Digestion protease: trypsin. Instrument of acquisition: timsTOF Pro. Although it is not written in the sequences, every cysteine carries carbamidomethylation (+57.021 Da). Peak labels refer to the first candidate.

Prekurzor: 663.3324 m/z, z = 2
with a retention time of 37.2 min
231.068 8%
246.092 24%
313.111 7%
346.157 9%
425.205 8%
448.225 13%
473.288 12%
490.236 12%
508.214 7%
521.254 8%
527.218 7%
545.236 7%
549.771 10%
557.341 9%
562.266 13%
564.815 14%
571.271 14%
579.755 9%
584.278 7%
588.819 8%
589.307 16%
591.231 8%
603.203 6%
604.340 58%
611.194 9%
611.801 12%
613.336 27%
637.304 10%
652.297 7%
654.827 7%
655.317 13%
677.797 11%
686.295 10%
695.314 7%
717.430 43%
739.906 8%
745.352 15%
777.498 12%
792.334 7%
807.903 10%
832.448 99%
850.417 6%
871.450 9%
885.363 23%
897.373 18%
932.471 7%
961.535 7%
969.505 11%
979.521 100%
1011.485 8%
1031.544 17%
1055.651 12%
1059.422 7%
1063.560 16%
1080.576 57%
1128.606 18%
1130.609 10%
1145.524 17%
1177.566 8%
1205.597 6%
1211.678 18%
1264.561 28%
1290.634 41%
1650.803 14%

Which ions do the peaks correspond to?
y5 604.340, y6 +I 717.430, y7 +D 832.448, y8 +F 979.521, y9 +T 1080.576, b2 +MN 246.092, y9-NH3 1063.560, y10-NH3 1177.566, y10-NH3++ 589.307, b5-H2O 591.231, precursor-NH3++ 654.827

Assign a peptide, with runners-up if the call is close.
MNTFDINTITR
Probability correct: 99%
Runners-up: nothing close

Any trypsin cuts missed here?
Zero missed sites.

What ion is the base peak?
The peak at m/z 979.521 is y8: the last 8 residues (FDINTITR), charge 1+.

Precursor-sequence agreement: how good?
Error +4.3 ppm vs. calculated m/z 663.3295.